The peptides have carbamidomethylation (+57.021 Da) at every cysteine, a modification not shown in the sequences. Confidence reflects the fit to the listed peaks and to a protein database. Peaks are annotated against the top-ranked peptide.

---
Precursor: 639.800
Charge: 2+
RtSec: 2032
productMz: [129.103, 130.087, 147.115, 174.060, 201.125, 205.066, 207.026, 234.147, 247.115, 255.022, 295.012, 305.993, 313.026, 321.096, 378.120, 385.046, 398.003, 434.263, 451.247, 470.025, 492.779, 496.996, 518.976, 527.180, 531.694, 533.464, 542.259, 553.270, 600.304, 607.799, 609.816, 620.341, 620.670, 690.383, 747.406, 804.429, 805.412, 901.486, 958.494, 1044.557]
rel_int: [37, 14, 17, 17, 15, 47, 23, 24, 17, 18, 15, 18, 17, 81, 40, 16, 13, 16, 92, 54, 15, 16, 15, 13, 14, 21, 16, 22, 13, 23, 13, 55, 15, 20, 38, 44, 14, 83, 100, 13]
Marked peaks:
| m/z | ion |
|---|---|
| 147.12 | y1 +K |
| 234.15 | y2 +S |
| 434.26 | y4 +SL |
| 690.38 | y8 |
| 747.41 | y9 +G |
| 804.43 | y10 +G |
| 901.49 | y11 +P |
| 451.25 | y11++ |
| 958.49 | y12 +G |
| 553.27 | y13++ +M(ox) |
| 174.06 | b1 +(ac)-M |
| 321.10 | b2 +M(ox) |
| 378.12 | b3 +G |
| 129.10 | y1-H2O |
| 130.09 | y1-NH3 |
| 607.80 | p-CH4SO++ |
| 201.13 | internal SL |
| 205.07 | internal M(ox)G |
Top hit: (ac)-MM(ox)GPGGGGAASLSK, probability 0.95
Monoisotopic mass: 1277.5744 Da | Protein match: AT-rich interactive domain-containing protein 1B (ARID1B, Q8NFD5) | Order not shown by the fragments: G7-A10, S11-L12

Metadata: The analysed material came from Homo sapiens. Dissociation method: HCD.